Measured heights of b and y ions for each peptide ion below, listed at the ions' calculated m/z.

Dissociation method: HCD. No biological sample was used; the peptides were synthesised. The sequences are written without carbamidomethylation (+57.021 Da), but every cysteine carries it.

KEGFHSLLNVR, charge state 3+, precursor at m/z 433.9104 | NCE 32
175.119 = 22% <y1+>
251.161 = 1% <y4++>
258.145 = 4% <b2+>
274.187 = 7% <y2+>
300.150 = 15% <b5++>
307.703 = 1% <y5++>
315.166 = 1% <b3+>
343.666 = 9% <b6++>
388.230 = 34% <y3+>
400.208 = 2% <b7++>
419.748 = 31% <y7++>
456.751 = 1% <b8++>
462.235 = 8% <b4+>
493.283 = 3% <y8++>
501.314 = 81% <y4+>
521.793 = 10% <y9++>
586.315 = 16% <y10++>
599.294 = 7% <b5+>
614.398 = 50% <y5+>
686.326 = 4% <b6+>
701.430 = 100% <y6+>
799.410 = 2% <b7+>
838.489 = 12% <y7+>
985.558 = 1% <y8+>

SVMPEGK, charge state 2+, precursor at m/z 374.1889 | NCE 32
147.113 = 6% <y1+>
187.108 = 47% <b2+>
204.134 = 58% <y2+>
215.618 = 4% <y4++>
281.139 = 2% <y5++>
333.177 = 15% <y3+>
430.230 = 100% <y4+>
561.270 = 55% <y5+>
660.339 = 1% <y6+>

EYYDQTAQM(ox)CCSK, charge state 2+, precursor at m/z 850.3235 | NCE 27
147.113 = 9% <y1+>
234.145 = 18% <y2+>
293.113 = 61% <b2+>
394.175 = 19% <y3+>
415.154 = 1% <y6++>
450.672 = 1% <y7++>
456.177 = 8% <b3+>
501.196 = 2% <y8++>
554.206 = 46% <y4+>
565.225 = 10% <y9++>
571.203 = 11% <b4+>
622.739 = 8% <y10++>
699.262 = 9% <b5+>
701.242 = 56% <y5+>
704.271 = 32% <y11++>
785.802 = 4% <y12++>
800.310 = 11% <b6+>
829.300 = 64% <y6+>
871.347 = 4% <b7+>
900.337 = 100% <y7+>
999.405 = 3% <b8+>
1001.385 = 98% <y8+>
1129.443 = 35% <y9+>
1146.441 = 2% <b9+>
1244.470 = 57% <y10+>
1407.534 = 24% <y11+>
1466.502 = 1% <b11+>
1553.534 = 1% <b12+>

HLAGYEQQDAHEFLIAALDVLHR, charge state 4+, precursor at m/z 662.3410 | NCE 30
156.593 = 1% <y2++>
175.119 = 16% <y1+>
213.135 = 3% <y3++>
251.150 = 51% <b2+>
262.669 = 11% <y4++>
312.178 = 25% <y2+>
320.182 = 11% <y5++>
322.187 = 6% <b3+>
336.161 = 4% <b6++>
376.724 = 30% <y6++>
379.209 = 3% <b4+>
400.190 = 2% <b7++>
412.243 = 20% <y7++>
425.262 = 43% <y3+>
447.761 = 21% <y8++>
460.537 = 1% <b12+++>
464.220 = 2% <b8++>
504.303 = 6% <y9++>
509.560 = 2% <b13+++>
511.956 = 2% <y13+++>
521.733 = 1% <b9++>
524.330 = 36% <y4+>
535.635 = 4% <y14+++>
542.272 = 8% <b5+>
547.255 = 3% <b14+++>
560.846 = 1% <y10++>
573.977 = 1% <y15+++>
584.950 = 4% <b15+++>
608.629 = 7% <b16+++>
616.664 = 1% <y16+++>
625.781 = 6% <b11++>
632.308 = 3% <b17+++>
634.380 = 1% <y11++>
639.357 = 94% <y5+>
659.350 = 1% <y17+++>
670.002 = 1% <b18+++>
671.315 = 8% <b6+>
690.302 = 20% <b12++>
698.901 = 3% <y12++>
702.364 = 1% <y18+++>
741.367 = 1% <b20+++>
752.441 = 39% <y6+>
756.718 = 1% <y19+++>
763.837 = 54% <b13++>
767.430 = 5% <y13++>
775.726 = 3% <y20+++>
799.405 = 13% <y21+++>
802.949 = 2% <y14++>
820.379 = 100% <b14++>
823.478 = 30% <y7+>
824.748 = 1% <b22+++>
837.099 = 3% <y22+++>
860.462 = 4% <y15++>
876.921 = 41% <b15++>
894.516 = 28% <y8+>
912.439 = 38% <b16++>
924.492 = 3% <y16++>
927.432 = 1% <b8+>
947.958 = 20% <b17++>
988.521 = 2% <y17++>
1004.500 = 1% <b18++>
1007.600 = 5% <y9+>
1042.459 = 3% <b9+>
1053.042 = 2% <y18++>
1062.013 = 8% <b19++>
1111.547 = 1% <b20++>
1113.496 = 2% <b10+>
1120.684 = 1% <y10+>
1163.085 = 1% <y20++>
1250.555 = 1% <b11+>
1267.752 = 1% <y11+>
1396.795 = 1% <y12+>

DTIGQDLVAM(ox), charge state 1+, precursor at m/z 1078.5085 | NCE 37
166.053 = 68% <y1+>
217.082 = 80% <b2+>
237.090 = 100% <y2+>
330.166 = 43% <b3+>
336.159 = 12% <y3+>
387.187 = 42% <b4+>
449.243 = 3% <y4+>
515.246 = 20% <b5+>
630.273 = 34% <b6+>
743.357 = 5% <b7+>

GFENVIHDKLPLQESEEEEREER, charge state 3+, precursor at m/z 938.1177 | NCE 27
175.119 = 14% <y1+>
205.097 = 7% <b2+>
295.156 = 7% <y4++>
304.162 = 29% <y2+>
334.140 = 5% <b3+>
359.678 = 5% <y5++>
424.199 = 4% <y6++>
433.204 = 3% <y3+>
448.183 = 11% <b4+>
488.720 = 6% <y7++>
547.251 = 28% <b5+>
589.305 = 4% <y4+>
596.757 = 11% <y9++>
660.335 = 9% <b6+>
661.279 = 2% <y10++>
718.348 = 19% <y5+>
725.308 = 3% <y11++>
781.850 = 2% <y12++>
797.394 = 12% <b7+>
830.376 = 32% <y13++>
847.390 = 2% <y6+>
886.919 = 20% <y14++>
912.421 = 17% <b8+>
950.966 = 51% <y15++>
1008.479 = 52% <y16++>
1040.516 = 7% <b9+>
1077.009 = 100% <y17++>
1112.524 = 2% <b19++>
1133.551 = 59% <y18++>
1153.600 = 9% <b10+>
1183.085 = 6% <y19++>
1192.508 = 2% <y9+>
1240.107 = 5% <y20++>
1255.096 = 14% <b21++>
1304.628 = 4% <y21++>
1319.617 = 8% <b22++>
1620.838 = 2% <b14+>

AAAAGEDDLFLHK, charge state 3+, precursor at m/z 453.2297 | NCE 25
143.081 = 58% <b2+>
147.113 = 21% <y1+>
214.119 = 15% <b3+>
284.172 = 11% <y2+>
285.156 = 3% <b4+>
397.256 = 9% <y3+>
508.756 = 6% <y8++>
537.267 = 67% <y9++>
544.324 = 11% <y4+>
572.785 = 70% <y10++>
608.304 = 100% <y11++>
643.822 = 15% <y12++>
657.408 = 8% <y5+>
772.435 = 8% <y6+>
887.462 = 14% <y7+>
1073.526 = 13% <y9+>
1074.510 = 6% <b11+>

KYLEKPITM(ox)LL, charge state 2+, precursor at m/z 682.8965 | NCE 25
132.102 = 2% <y1+>
245.186 = 16% <y2+>
292.166 = 26% <b2+>
392.221 = 11% <y3+>
405.250 = 17% <b3+>
487.289 = 2% <b8++>
493.269 = 14% <y4+>
534.292 = 25% <b4+>
560.807 = 42% <b9++>
617.349 = 100% <b10++>
618.849 = 3% <y10++>
662.387 = 38% <b5+>
703.406 = 43% <y6+>
759.440 = 2% <b6+>
831.501 = 17% <y7+>
872.524 = 20% <b7+>
960.543 = 17% <y8+>
973.572 = 10% <b8+>
1073.627 = 36% <y9+>
1120.607 = 7% <b9+>
1236.691 = 31% <y10+>

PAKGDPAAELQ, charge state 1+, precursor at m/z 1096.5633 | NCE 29
147.076 = 3% <y1+>
169.097 = 4% <b2+>
260.160 = 4% <y2+>
297.192 = 12% <b3+>
354.214 = 3% <b4+>
389.203 = 2% <y3+>
460.240 = 4% <y4+>
469.241 = 44% <b5+>
566.293 = 3% <b6+>
628.330 = 100% <y6+>
637.330 = 19% <b7+>
708.367 = 32% <b8+>
743.357 = 3% <y7+>
800.378 = 4% <y8+>
837.410 = 52% <b9+>
928.473 = 20% <y9+>
950.494 = 71% <b10+>
999.511 = 5% <y10+>

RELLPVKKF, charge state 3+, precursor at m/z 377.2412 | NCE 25
166.086 = 3% <y1+>
256.663 = 1% <b4++>
286.151 = 10% <b2+>
294.181 = 9% <y2+>
305.190 = 1% <b5++>
309.702 = 50% <y5++>
366.244 = 1% <y6++>
399.235 = 100% <b3+>
422.276 = 15% <y3+>
482.819 = 2% <b8++>
512.319 = 49% <b4+>
521.345 = 10% <y4+>
618.397 = 52% <y5+>
708.440 = 3% <b6+>
731.481 = 1% <y6+>
836.535 = 2% <b7+>

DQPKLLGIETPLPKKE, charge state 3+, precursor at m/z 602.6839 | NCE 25
148.060 = 22% <y1+>
244.093 = 100% <b2+>
251.155 = 2% <y4++>
276.155 = 19% <y2+>
356.224 = 80% <y6++>
376.719 = 3% <b7++>
404.250 = 5% <y3+>
406.747 = 42% <y7++>
433.261 = 6% <b8++>
471.269 = 18% <y8++>
497.782 = 20% <b9++>
501.303 = 67% <y4+>
548.306 = 16% <b10++>
556.322 = 4% <y10++>
582.325 = 8% <b5+>
612.864 = 3% <y11++>
614.387 = 10% <y5+>
653.374 = 3% <b12++>
695.409 = 5% <b6+>
711.440 = 91% <y6+>
781.979 = 39% <y14++>
812.488 = 11% <y7+>
829.996 = 2% <b15++>
865.514 = 10% <b8+>
941.530 = 11% <y8+>
1095.604 = 8% <b10+>

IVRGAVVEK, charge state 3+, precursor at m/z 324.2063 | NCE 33
147.113 = 100% <y1+>
185.134 = 1% <b3++>
188.116 = 2% <y3++>
213.160 = 3% <b2+>
276.155 = 42% <y2+>
369.261 = 7% <b3+>
375.224 = 25% <y3+>
379.730 = 8% <y7++>
426.282 = 13% <b4+>
429.264 = 44% <y8++>
474.292 = 5% <y4+>
497.319 = 50% <b5+>
596.388 = 21% <b6+>
602.351 = 5% <y6+>
695.456 = 1% <b7+>

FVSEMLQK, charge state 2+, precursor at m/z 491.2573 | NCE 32
147.113 = 17% <y1+>
247.144 = 19% <b2+>
275.171 = 22% <y2+>
334.176 = 2% <b3+>
388.255 = 15% <y3+>
519.296 = 15% <y4+>
648.339 = 6% <y5+>
735.371 = 100% <y6+>
834.439 = 12% <y7+>